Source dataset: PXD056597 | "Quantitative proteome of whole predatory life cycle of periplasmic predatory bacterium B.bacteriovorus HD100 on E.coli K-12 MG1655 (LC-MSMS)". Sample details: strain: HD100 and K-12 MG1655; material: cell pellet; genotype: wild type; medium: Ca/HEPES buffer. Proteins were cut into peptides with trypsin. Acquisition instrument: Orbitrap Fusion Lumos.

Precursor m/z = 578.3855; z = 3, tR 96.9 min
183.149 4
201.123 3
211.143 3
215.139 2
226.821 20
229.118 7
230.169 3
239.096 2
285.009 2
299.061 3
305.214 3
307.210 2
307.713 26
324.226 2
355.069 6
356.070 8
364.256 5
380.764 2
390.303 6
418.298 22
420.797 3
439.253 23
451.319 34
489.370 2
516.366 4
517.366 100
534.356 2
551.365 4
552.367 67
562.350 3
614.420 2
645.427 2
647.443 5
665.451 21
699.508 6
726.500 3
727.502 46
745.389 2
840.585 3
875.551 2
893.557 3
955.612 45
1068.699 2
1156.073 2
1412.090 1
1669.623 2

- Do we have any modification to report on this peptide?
  Yes, namely a TMTpro tag on the N-terminus and a TMTpro tag on K10.

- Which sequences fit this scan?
  * [TMTpro]-IVPILDLLTK[TMTpro] (confidence 0.99)

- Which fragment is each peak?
  183.149 = internal PI-CO | 201.123 = internal LD-CO | 211.143 = internal PI | 215.139 = internal LT | 229.118 = internal LD | 305.214 = intact tag | 324.226 = y3-H2O²⁺ | 380.764 = y4-H2O²⁺ | 390.303 = a1 | 418.298 = b1 | 439.253 = internal PILD | 451.319 = y1 | 489.370 = a2 | 517.366 = b2 | 534.356 = y2-H2O | 551.365 = y7-H2O²⁺ | 552.367 = y2 | 614.420 = b3 | 647.443 = y3-H2O | 665.451 = y3 | 699.508 = a4 | 727.502 = b4 | 840.585 = b5 | 875.551 = y5-H2O | 893.557 = y5 | 955.612 = b6 | 1068.699 = b7

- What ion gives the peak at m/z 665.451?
  What appears at m/z 665.451 is y3, namely the last 3 residues (LTK), charge 1+.